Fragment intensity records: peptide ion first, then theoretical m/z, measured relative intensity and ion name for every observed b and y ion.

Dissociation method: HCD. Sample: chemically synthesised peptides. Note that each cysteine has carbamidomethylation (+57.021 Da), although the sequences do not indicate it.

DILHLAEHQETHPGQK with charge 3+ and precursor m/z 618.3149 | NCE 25
(147.1128 | 12.0) [y1] (229.1183 | 27.0) [b2] (342.2024 | 5.0) [b3] (429.2456 | 38.0) [y4] (462.7303 | 14.0) [y8^2] (465.2456 | 6.0) [b8^2] (479.2613 | 14.0) [b4] (529.2749 | 19.0) [b9^2]
(531.2598 | 12.0) [y9^2] (592.3453 | 5.0) [b5] (593.7962 | 19.0) [b10^2] (595.7811 | 6.0) [y10^2] (631.2996 | 34.0) [y11^2] (667.3522 | 7.0) [y6] (687.8417 | 73.0) [y12^2] (712.8495 | 26.0) [b12^2]
(756.3711 | 100.0) [y13^2] (792.4250 | 7.0) [b7] (796.3948 | 22.0) [y7] (812.9131 | 73.0) [y14^2] (853.9159 | 13.0) [b15^2] (924.4534 | 4.0) [y8] (929.4839 | 5.0) [b8]

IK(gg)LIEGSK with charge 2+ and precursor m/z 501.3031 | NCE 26
(147.1128 | 9.0) [y1] (234.1448 | 4.0) [y2] (291.1663 | 22.0) [y3] (356.2292 | 18.0) [b2] (420.2089 | 17.0) [y4] (444.7611 | 24.0) [y7^2] (469.3133 | 9.0) [b3] (533.2930 | 22.0) [y5]
(582.3973 | 7.0) [b4] (646.3770 | 100.0) [y6] (711.4399 | 9.0) [b5] (855.4935 | 5.0) [b7] (888.5149 | 40.0) [y7]

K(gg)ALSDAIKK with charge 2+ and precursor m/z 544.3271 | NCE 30
(147.1128 | 32.0) [y1] (275.2078 | 43.0) [y2] (314.1823 | 34.0) [b2] (388.2918 | 6.0) [y3] (427.2664 | 30.0) [b3] (459.3289 | 19.0) [y4] (514.2984 | 5.0) [b4] (574.3559 | 7.0) [y5]
(629.3253 | 13.0) [b5] (661.3879 | 46.0) [y6] (700.3624 | 20.0) [b6] (774.4720 | 100.0) [y7] (813.4465 | 49.0) [b7] (845.5091 | 42.0) [y8] (941.5414 | 11.0) [b8]

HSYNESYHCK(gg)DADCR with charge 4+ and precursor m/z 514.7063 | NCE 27
(175.1190 | 7.0) [y1] (225.0982 | 19.0) [b2] (225.5919 | 5.0) [y3^2] (251.6059 | 4.0) [b4^2] (261.1105 | 13.0) [y4^2] (318.6239 | 6.0) [y5^2] (335.1496 | 100.0) [y2] (340.1386 | 5.0) [b8^3]
(359.6432 | 5.0) [b6^2] (388.1616 | 30.0) [b3] (392.4942 | 5.0) [y8^3] (450.1765 | 91.0) [y3] (474.1948 | 15.0) [b10^3] (475.8593 | 8.0) [y10^3] (502.2045 | 75.0) [b4] (509.7043 | 5.0) [b8^2]
(512.5371 | 23.0) [b11^3] (519.7082 | 13.0) [y7^2] (521.2137 | 92.0) [y4] (536.2162 | 11.0) [b12^3] (574.5585 | 9.0) [b13^3] (588.2377 | 47.0) [y8^2] (589.7196 | 9.0) [b9^2] (631.2471 | 51.0) [b5]
(636.2406 | 52.0) [y5] (669.7693 | 63.0) [y9^2] (710.7886 | 10.0) [b10^2] (713.2853 | 84.0) [y10^2] (718.2791 | 18.0) [b6] (768.3021 | 12.0) [b11^2] (777.8066 | 20.0) [y11^2] (834.8281 | 6.0) [y12^2]
(878.3785 | 6.0) [y6] (881.3424 | 6.0) [b7] (1038.4092 | 11.0) [y7]

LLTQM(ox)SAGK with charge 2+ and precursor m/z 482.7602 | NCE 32
(147.1128 | 4.0) [y1] (204.1343 | 9.0) [y2] (227.1754 | 31.0) [b2] (275.1714 | 5.0) [y3] (319.1523 | 2.0) [y6^2] (328.2231 | 2.0) [b3] (362.2034 | 12.0) [y4] (369.6762 | 13.0) [y7^2]
(426.2182 | 5.0) [y8^2] (509.2388 | 22.0) [y5] (637.2974 | 16.0) [y6] (738.3451 | 100.0) [y7] (851.4291 | 17.0) [y8]

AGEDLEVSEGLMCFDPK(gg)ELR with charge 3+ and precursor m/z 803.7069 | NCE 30
(129.0659 | 8.0) [b2] (175.1190 | 12.0) [y1] (258.1085 | 12.0) [b3] (288.2030 | 14.0) [y2] (373.1354 | 24.0) [b4] (378.7218 | 24.0) [y5^2] (417.2456 | 12.0) [y3] (436.2352 | 4.0) [y6^2]
(486.2195 | 10.0) [b5] (589.7848 | 9.0) [y8^2] (615.2620 | 16.0) [b6] (655.3050 | 12.0) [y9^2] (659.3835 | 3.0) [y4] (714.3304 | 6.0) [b7] (740.3578 | 10.0) [y11^2] (756.4363 | 100.0) [y5]
(804.8791 | 7.0) [y12^2] (848.3951 | 21.0) [y13^2] (871.4632 | 35.0) [y6] (897.9293 | 12.0) [y14^2] (962.4506 | 6.0) [y15^2] (987.4266 | 6.0) [b10] (1018.5316 | 35.0) [y7] (1018.9926 | 5.0) [y16^2]
(1100.5106 | 4.0) [b11] (1178.5623 | 52.0) [y8] (1309.6028 | 31.0) [y9] (1422.6868 | 5.0) [y10] (1479.7083 | 7.0) [y11] (1608.7509 | 3.0) [y12]

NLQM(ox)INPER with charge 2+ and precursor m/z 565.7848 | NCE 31
(175.1190 | 48.6) [y1] (228.1343 | 40.0) [b2] (304.1616 | 8.6) [y2] (356.1928 | 34.3) [b3] (388.1920 | 2.9) [y6^2] (401.2143 | 100.0) [y3] (452.2213 | 25.7) [y7^2] (503.2282 | 28.6) [b4]
(508.7633 | 17.1) [y8^2] (515.2573 | 82.9) [y4] (616.3123 | 5.7) [b5] (628.3413 | 80.0) [y5] (730.3552 | 2.9) [b6] (775.3767 | 94.3) [y6] (903.4353 | 88.6) [y7]

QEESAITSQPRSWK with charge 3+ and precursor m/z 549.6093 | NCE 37
(147.1128 | 17.0) [y1] (258.1085 | 7.0) [b2] (333.1921 | 3.0) [y2] (337.1927 | 7.0) [y5^2] (420.2242 | 3.0) [y3] (444.7379 | 14.0) [y7^2] (495.2618 | 42.0) [y8^2] (551.8038 | 13.0) [y9^2]
(576.3253 | 3.0) [y4] (587.3224 | 3.0) [y10^2] (630.8384 | 2.0) [y11^2] (673.3780 | 100.0) [y5] (801.4366 | 21.0) [y6] (888.4686 | 63.0) [y7] (989.5163 | 85.0) [y8] (1102.6003 | 8.0) [y9]

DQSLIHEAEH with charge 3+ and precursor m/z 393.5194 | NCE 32
(156.0768 | 100.0) [y1] (244.0928 | 7.0) [b2] (285.1194 | 4.0) [y2] (311.6326 | 54.0) [y5^2] (356.1565 | 16.0) [y3] (368.1747 | 30.0) [y6^2] (412.2009 | 2.0) [b7^2] (424.7167 | 6.0) [y7^2]
(468.2327 | 5.0) [y8^2] (485.1991 | 22.0) [y4] (622.2579 | 27.0) [y5] (735.3420 | 7.0) [y6]

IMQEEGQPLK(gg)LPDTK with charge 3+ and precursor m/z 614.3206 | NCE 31
(147.1128 | 11.0) [y1] (245.1318 | 25.0) [b2] (248.1605 | 74.0) [y2] (363.1874 | 7.0) [y3] (373.1904 | 14.0) [b3] (408.2347 | 3.0) [y6^2] (460.2402 | 100.0) [y4] (464.7767 | 3.0) [y7^2]
(502.2330 | 6.0) [b4] (513.3031 | 81.0) [y8^2] (573.3243 | 62.0) [y5] (605.8431 | 1.0) [y10^2] (631.2756 | 8.0) [b5] (688.2971 | 5.0) [b6] (734.8857 | 5.0) [y12^2] (798.9150 | 7.0) [y13^2]
(815.4622 | 42.0) [y6] (816.3557 | 8.0) [b7] (847.9246 | 2.0) [b14^2] (864.4352 | 7.0) [y14^2] (913.4084 | 3.0) [b8] (928.5462 | 12.0) [y7] (1025.5990 | 98.0) [y8] (1210.6790 | 8.0) [y10]
(1268.6304 | 3.0) [b10] (1339.7216 | 4.0) [y11] (1468.7642 | 2.0) [y12]

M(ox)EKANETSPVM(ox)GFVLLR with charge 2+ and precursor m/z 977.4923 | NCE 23
(175.1190 | 37.7) [y1] (277.0853 | 21.3) [b2] (288.2030 | 9.8) [y2] (401.2871 | 22.9) [y3] (405.1802 | 34.4) [b3] (476.2173 | 42.6) [b4] (500.3555 | 13.1) [y4] (590.2603 | 26.2) [b5]
(704.4454 | 22.9) [y6] (719.3029 | 49.2) [b6] (820.3505 | 31.2) [b7] (839.4532 | 80.3) [y15^2] (851.4808 | 14.8) [y7] (907.3826 | 45.9) [b8] (1047.6019 | 100.0) [y9] (1103.5038 | 9.8) [b10]
(1134.6340 | 65.6) [y10] (1235.6816 | 67.2) [y11] (1250.5392 | 8.2) [b11] (1364.7242 | 29.5) [y12] (1478.7672 | 45.9) [y13] (1549.8043 | 50.8) [y14] (1553.6974 | 6.6) [b14] (1779.8656 | 13.1) [b16]

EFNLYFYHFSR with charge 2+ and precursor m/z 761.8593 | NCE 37
(175.1190 | 27.0) [y1] (262.1510 | 23.0) [y2] (277.1183 | 47.0) [b2] (355.1745 | 3.0) [y5^2] (391.1612 | 37.0) [b3] (409.2194 | 35.0) [y3] (428.7086 | 3.0) [y6^2] (504.2453 | 6.0) [b4]
(510.2403 | 2.0) [y7^2] (546.2783 | 52.0) [y4] (667.3086 | 2.0) [b5] (709.3416 | 61.0) [y5] (856.4100 | 100.0) [y6] (1019.4734 | 93.0) [y7] (1132.5575 | 27.0) [y8] (1246.6003 | 24.0) [y9]

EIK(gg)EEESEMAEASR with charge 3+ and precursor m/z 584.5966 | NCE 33
(175.1190 | 11.0) [y1] (243.1396 | 3.0) [b3^2] (262.1510 | 6.0) [y2] (267.1375 | 3.0) [y5^2] (332.6578 | 4.0) [y6^2] (333.1881 | 34.0) [y3] (372.1821 | 8.0) [b5^2] (462.2307 | 54.0) [y4]
(485.2718 | 6.0) [b3] (533.2678 | 100.0) [y5] (664.3083 | 73.0) [y6] (755.3279 | 3.0) [y12^2] (793.3509 | 19.0) [y7] (880.3829 | 17.0) [y8] (1009.4255 | 4.0) [y9] (1088.4742 | 8.0) [b8]
(1138.4681 | 5.0) [y10]

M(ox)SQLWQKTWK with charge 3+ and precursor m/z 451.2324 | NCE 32
(147.1128 | 80.0) [y1] (235.0747 | 15.0) [b2] (281.6710 | 15.0) [y4^2] (333.1921 | 63.3) [y2] (345.7003 | 10.0) [y5^2] (363.1333 | 28.3) [b3] (434.2398 | 100.0) [y3] (438.7400 | 83.3) [y6^2]
(476.2173 | 15.0) [b4] (495.2820 | 68.3) [y7^2] (510.2526 | 1.7) [b8^2] (559.3113 | 8.3) [y8^2] (562.3348 | 78.3) [y4] (602.8273 | 30.0) [y9^2] (662.2966 | 3.3) [b5] (690.3933 | 65.0) [y5]
(876.4727 | 68.3) [y6] (989.5567 | 23.3) [y7]